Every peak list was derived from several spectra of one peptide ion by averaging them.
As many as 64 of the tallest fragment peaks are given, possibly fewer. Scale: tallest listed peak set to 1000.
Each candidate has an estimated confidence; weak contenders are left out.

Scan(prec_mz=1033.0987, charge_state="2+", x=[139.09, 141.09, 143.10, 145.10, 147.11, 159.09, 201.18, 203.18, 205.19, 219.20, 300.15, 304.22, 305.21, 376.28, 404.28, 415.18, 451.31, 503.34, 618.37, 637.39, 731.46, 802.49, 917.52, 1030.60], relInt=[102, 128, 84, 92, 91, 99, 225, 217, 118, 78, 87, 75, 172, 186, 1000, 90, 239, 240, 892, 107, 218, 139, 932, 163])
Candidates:
* (+304.21)-VVDLADIVANNWK(+304.21), probability 99%
Intensity explained: 79% | Bonds covered: 9 of 12 | Order not fixed by the main ion series: V8-N11
Peak identities: immonium W 159.09; internal-DLA 300.15; cleaved tag 305.21; a1 376.28; b1 404.28; internal-DLAD 415.18; y1 451.31; b2 503.34; b3 618.37; y2 637.39; b4 731.46; b5 802.49; b6 917.52; b7 1030.60

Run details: The sample was prepared from Arabidopsis thaliana. Fragmentation type: HCD.